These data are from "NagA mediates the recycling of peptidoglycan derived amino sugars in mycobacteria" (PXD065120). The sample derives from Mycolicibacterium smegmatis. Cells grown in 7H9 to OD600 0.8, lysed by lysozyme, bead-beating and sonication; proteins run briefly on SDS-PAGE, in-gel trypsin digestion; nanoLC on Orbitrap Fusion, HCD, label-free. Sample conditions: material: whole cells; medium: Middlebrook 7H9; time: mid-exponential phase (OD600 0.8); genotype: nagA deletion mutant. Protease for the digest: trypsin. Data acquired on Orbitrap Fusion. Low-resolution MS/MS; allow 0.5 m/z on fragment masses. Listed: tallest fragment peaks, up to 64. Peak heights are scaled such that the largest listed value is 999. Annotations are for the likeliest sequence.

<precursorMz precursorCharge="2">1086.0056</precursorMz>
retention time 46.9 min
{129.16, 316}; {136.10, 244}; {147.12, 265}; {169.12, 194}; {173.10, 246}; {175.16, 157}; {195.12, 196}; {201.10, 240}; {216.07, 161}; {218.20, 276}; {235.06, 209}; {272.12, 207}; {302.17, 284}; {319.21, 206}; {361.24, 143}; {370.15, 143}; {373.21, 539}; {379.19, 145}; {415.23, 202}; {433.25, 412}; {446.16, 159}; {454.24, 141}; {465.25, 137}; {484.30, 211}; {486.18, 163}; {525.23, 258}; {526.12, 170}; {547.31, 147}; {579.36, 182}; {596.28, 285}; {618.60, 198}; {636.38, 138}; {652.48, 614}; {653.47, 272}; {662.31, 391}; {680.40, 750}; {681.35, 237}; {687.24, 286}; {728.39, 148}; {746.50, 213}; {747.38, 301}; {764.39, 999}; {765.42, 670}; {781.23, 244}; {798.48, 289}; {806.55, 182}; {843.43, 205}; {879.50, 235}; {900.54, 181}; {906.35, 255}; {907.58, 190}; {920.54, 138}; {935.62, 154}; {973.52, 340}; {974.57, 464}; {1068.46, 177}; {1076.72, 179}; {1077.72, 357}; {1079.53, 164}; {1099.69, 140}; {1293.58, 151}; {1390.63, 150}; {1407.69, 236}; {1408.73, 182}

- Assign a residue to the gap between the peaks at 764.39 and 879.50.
  The gap equals 115.11 and corresponds to aspartate (D), which has a residue mass of 115.03.

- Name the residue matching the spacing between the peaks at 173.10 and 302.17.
  The gap comes to 129.07. The residue that fits is glutamate (E), residue mass 129.04.

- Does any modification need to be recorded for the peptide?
  No, nothing to report.

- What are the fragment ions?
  {"y1 +K": 147.12, "y2 +A": 218.20, "y3 +T": 319.21, "y4 +N": 433.25, "y5 +Y": 596.28, "y7 +PA": 764.39, "y8 +D": 879.50, "y10 +AE": 1079.53, "y13^2 +PEW": 746.50, "y15^2 +GH": 843.43, "y17^2 +AI": 935.62, "b2 +TA": 173.10, "b3 +E": 302.17, "b4 +A": 373.21, "b5 +I": 486.18, "b7 +GH": 680.40, "b9 +PE": 906.35, "b13": 1407.69, "y1-H2O": 129.16, "y2-NH3": 201.10, "y4-H2O": 415.23, "y5-NH3": 579.36, "y7-NH3": 747.38, "b6-H2O": 525.23, "b7-H2O": 662.31, "imm Y": 136.10, "b7 isotope": 681.35, "b13 isotope": 1408.73}

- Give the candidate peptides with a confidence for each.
  #1 TAEAIGHPEWAEDPAYNTAK: 99%

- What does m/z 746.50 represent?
  m/z 746.50 = y13^2; the last 13 residues (PEWAEDPAYNTAK), charge 2+.

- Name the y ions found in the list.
  y1, y2, y3, y4, y5, y7, y8, y10, y13, y15 and y17.

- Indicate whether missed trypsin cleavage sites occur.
  Zero.

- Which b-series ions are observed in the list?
  b2, b3, b4, b5, b7, b9 and b13.